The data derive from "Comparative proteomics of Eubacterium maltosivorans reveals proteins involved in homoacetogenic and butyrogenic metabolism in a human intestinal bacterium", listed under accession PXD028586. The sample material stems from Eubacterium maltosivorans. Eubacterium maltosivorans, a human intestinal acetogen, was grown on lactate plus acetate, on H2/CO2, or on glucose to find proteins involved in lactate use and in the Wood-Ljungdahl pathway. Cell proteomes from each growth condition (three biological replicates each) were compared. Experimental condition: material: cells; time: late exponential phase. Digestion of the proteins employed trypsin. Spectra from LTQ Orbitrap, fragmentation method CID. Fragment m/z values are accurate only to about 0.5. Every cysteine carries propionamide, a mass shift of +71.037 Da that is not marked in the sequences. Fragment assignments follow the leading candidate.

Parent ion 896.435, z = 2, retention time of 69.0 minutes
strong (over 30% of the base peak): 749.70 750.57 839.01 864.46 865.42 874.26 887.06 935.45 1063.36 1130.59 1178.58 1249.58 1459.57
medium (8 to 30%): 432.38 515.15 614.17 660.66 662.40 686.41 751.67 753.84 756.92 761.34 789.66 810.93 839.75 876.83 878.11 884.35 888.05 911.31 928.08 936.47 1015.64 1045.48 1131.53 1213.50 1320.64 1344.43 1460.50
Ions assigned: a6 = 515.15 | b7 = 614.17 | y6 = 662.40 | y15^2 = 753.84 | y16^2 = 789.66 | y17^2 = 839.01 | y8 = 864.46 | precursor-H2O^2 = 887.06 | b10-NH3 = 911.31 | y9 = 935.45 | y9 M+1 = 936.47 | b11 = 1015.64 | y10-H2O = 1045.48 | y10 = 1063.36 | b12 = 1130.59 | b12 M+1 = 1131.53 | y11 = 1178.58 | b13-H2O = 1213.50 | y12 = 1249.58 | y13 = 1320.64 | b14 = 1344.43 | b15 = 1459.57 | b15 M+1 = 1460.50
Leading candidate: DVAADAADKASDTIDSVK - near certain, 99%
Share of listed intensity explained: 59%
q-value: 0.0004
Protein match: YtxH domain-containing protein (CPZ25_016915, A0A4P9CBE9)
Residues: 135-152
Stretches of unproven order: A4-D5, T13-I14, S16-K18